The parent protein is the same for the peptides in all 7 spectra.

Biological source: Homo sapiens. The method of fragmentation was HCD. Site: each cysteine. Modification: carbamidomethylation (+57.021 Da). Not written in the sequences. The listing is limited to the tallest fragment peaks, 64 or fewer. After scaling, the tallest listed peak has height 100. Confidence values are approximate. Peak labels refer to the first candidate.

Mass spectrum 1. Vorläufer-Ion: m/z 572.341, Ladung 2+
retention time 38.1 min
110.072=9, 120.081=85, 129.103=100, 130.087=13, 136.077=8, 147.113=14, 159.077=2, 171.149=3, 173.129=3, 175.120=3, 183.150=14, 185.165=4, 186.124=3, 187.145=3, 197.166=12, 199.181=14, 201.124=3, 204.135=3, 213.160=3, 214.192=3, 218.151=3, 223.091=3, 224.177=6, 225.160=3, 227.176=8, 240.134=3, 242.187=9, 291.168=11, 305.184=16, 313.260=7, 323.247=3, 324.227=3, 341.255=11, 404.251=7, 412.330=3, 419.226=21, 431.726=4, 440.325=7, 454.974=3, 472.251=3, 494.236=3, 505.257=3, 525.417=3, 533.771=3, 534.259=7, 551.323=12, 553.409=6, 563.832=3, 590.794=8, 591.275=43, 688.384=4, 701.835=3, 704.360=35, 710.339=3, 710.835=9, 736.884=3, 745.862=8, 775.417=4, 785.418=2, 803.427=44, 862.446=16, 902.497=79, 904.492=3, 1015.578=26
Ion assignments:
129.10: y1-18
130.09: y1-17
147.11: y1
159.08: internal AS
185.17: internal IV-28
186.12: y2-18
204.14: y2
213.16: internal IV
214.19: a2
224.18: b2-18
225.16: b2-17
242.19: b2
291.17: y3
313.26: a3
323.25: b3-18
324.23: b3-17
341.26: b3
412.33: a4
419.23: y5
440.33: b4
525.42: a5
534.26: y6
553.41: b5
563.83: p-17^2
591.28: y7
704.36: y8
785.42: y9-18
803.43: y9
902.50: y10
1015.58: y11
Matches:
1) KIVVLGDGASGK (confidence 0.99)

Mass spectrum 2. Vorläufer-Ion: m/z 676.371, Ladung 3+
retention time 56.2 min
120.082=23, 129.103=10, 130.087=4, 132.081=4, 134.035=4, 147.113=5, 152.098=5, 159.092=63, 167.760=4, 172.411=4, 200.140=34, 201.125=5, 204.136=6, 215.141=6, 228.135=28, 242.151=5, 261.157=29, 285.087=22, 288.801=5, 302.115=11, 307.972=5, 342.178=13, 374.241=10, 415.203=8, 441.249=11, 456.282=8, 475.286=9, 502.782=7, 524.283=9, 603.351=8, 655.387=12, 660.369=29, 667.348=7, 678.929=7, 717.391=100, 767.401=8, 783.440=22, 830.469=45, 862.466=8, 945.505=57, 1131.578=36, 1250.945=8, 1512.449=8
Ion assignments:
129.10: y1-18
130.09: y1-17
147.11: y1
159.09: W immonium
200.14: a2
201.13: internal VT
204.14: y2
215.14: internal TL
228.14: b2
242.15: internal LQ
261.16: y3
302.12: internal WD
342.18: b3
374.24: y4
441.25: b4
456.28: internal TLQI
475.29: y5
524.28: b5-18
603.35: y6
655.39: b6
660.37: y7
717.39: y8
783.44: b7
830.47: y9
945.51: y10
1131.58: y11
Matches:
1) NLNVTLQIWDIGGQTIGGK (confidence 0.99)

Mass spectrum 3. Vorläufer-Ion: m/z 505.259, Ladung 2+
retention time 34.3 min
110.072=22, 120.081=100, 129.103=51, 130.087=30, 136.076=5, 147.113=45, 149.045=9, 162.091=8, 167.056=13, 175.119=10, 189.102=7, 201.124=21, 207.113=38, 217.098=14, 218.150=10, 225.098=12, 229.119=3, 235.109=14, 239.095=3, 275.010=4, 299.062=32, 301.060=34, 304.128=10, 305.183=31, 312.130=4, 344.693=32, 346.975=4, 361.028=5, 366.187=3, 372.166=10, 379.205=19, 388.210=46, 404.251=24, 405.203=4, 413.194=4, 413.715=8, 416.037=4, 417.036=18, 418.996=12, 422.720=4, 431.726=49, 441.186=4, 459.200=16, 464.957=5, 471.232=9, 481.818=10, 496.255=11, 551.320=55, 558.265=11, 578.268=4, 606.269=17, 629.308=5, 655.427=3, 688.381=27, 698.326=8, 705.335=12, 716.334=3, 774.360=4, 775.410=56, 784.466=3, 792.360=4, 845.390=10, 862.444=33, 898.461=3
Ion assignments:
110.07: H immonium
120.08: F immonium
129.10: y1-18
130.09: y1-17
147.11: y1
201.12: y2-17
207.11: a2
217.10: b2-18
218.15: y2
225.10: internal SH
235.11: b2
304.13: b3-18
305.18: y3
312.13: internal SSH
344.69: y6^2
372.17: internal SHF
379.21: y7-18^2
388.21: y7^2
404.25: y4
422.72: y8-18^2
431.73: y8^2
441.19: b4-18
459.20: b4
471.23: internal SHFV
496.26: p-18^2
551.32: y5
606.27: b5
688.38: y6
705.34: b6
774.36: b7-18
775.41: y7
845.39: b8-18
862.44: y8
Matches:
1) FSSHFVSAK (confidence 0.99)

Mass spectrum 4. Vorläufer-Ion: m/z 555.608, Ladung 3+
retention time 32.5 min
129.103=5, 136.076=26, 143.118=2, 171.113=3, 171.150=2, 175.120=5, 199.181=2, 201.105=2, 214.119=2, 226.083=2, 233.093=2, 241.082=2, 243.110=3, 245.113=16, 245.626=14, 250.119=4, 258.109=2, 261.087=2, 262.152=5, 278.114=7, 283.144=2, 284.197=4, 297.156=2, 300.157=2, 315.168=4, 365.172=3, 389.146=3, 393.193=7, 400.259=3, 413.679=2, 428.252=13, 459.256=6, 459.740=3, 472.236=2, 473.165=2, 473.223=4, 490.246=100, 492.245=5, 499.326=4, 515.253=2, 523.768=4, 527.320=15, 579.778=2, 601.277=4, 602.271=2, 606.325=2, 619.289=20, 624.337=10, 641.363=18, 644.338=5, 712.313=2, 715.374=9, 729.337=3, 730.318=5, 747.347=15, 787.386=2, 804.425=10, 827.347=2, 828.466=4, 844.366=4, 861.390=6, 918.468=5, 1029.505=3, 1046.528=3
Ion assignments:
136.08: Y immonium
175.12: y1
214.12: internal VN
243.11: internal NQ
245.63: y4^2
250.12: internal NY-28
258.11: internal QE
262.15: y2
278.11: internal NY
297.16: b3-18
300.16: internal ADI
315.17: b3
365.17: y6-18^2
393.19: y3
400.26: a4
428.25: b4
459.74: b8^2
472.24: y4-18
473.22: y4-17
490.25: y4
499.33: a5
515.25: b9-17^2
523.77: b9^2
527.32: b5
579.78: b10-17^2
601.28: y5-18
619.29: y5
624.34: b6-17
641.36: b6
729.34: y6-18
730.32: y6-17
747.35: y6
804.43: b7
844.37: y7-17
861.39: y7
918.47: b8
1029.51: b9-17
1046.53: b9
Matches:
1) KADIVNYNQEPMSR (confidence 0.99)

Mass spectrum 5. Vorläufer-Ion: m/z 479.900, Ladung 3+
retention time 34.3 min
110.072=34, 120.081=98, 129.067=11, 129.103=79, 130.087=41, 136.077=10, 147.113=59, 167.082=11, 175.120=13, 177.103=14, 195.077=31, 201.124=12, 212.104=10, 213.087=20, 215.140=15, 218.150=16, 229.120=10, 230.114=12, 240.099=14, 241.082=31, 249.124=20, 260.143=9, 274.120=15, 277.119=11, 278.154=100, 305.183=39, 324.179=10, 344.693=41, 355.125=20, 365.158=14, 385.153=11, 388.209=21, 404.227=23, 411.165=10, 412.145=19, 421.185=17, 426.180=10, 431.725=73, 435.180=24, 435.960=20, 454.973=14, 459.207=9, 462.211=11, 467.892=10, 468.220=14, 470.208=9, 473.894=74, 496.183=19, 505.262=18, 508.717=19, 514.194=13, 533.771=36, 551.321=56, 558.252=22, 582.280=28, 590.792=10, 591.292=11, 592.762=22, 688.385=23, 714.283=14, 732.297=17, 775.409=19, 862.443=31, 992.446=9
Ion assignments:
110.07: H immonium
120.08: F immonium
129.10: y1-18
130.09: y1-17
147.11: y1
201.12: y2-17
218.15: y2
230.11: a2
240.10: b2-18
241.08: b2-17
305.18: y3
344.69: y6^2
355.13: b3-17
388.21: y7^2
411.17: b4-18
412.15: b4-17
431.73: y8^2
435.18: b8-18^2
473.89: p-18^3
505.26: y9^2
508.72: b9-18^2
533.77: y10^2
551.32: y5
558.25: b10-18^2
582.28: y11-17^2
590.79: y11^2
591.29: y11^2 M+1
688.39: y6
732.30: b7-18
775.41: y7
862.44: y8
Matches:
1) QENGFSSHFVSAK (confidence 0.99)

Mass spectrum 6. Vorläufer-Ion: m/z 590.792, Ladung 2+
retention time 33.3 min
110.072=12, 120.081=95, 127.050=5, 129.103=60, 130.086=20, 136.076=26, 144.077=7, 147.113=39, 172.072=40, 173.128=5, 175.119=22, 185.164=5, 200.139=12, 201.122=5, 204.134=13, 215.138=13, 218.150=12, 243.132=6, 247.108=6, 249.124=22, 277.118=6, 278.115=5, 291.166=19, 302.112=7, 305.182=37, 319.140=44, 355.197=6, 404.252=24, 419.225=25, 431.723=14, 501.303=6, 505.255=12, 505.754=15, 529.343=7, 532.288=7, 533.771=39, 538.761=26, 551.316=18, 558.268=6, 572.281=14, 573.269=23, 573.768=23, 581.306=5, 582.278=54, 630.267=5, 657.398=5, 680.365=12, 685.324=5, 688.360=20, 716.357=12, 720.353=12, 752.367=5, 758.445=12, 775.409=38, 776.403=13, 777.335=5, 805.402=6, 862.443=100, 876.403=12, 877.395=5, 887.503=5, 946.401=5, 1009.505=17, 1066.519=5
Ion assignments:
110.07: H immonium
120.08: F immonium
129.10: y1-18
130.09: y1-17
144.08: a2
147.11: y1
172.07: b2
200.14: y2-18
201.12: y2-17
218.15: y2
302.11: b3-17
305.18: y3
319.14: b3
404.25: y4
431.72: y8^2
505.26: y9^2
505.75: y9^2 M+1
533.77: y10^2
551.32: y5
582.28: p-17^2
630.27: b6
775.41: y7
777.34: b7
862.44: y8
876.40: b8
946.40: b9-17
1009.51: y9
Matches:
1) NGFSSHFVSAK (confidence 0.99)

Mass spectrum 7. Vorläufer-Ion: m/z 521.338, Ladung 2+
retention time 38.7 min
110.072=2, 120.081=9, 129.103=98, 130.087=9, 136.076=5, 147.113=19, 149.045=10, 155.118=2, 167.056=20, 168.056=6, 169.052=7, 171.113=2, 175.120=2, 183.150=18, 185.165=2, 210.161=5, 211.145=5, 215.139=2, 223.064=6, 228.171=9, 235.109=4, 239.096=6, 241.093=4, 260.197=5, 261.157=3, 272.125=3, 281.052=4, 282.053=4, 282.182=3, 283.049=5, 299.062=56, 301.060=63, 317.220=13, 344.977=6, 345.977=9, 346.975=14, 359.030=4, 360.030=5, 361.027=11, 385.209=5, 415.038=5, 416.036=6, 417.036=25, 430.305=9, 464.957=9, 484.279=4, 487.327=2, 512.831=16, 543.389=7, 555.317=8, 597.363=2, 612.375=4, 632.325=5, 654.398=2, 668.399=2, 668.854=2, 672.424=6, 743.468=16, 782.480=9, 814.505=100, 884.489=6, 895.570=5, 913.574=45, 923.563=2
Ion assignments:
129.10: y1-18
130.09: y1-17
147.11: y1
210.16: b2-18
211.15: b2-17
228.17: b2
260.20: y2
272.13: internal AAE
282.18: b3-17
317.22: y3
385.21: internal AAEI
430.31: y4
543.39: y5
612.38: b6
743.47: y7
782.48: b8
814.51: y8
895.57: b9
913.57: y9
Matches:
1) KVAAEILGIK (confidence 0.99)

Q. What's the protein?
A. Ras-related protein Rab-28 (RAB28, P51157).

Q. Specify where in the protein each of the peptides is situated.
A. KIVVLGDGASGK (14-25), NLNVTLQIWDIGGQTIGGK (59-77), QENGFSSHFVSAK (149-161), NGFSSHFVSAK (151-161), FSSHFVSAK (153-161), KVAAEILGIK (172-181), KADIVNYNQEPMSR (195-208).

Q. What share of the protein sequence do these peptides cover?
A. 31% of the sequence (68 out of 221 residues).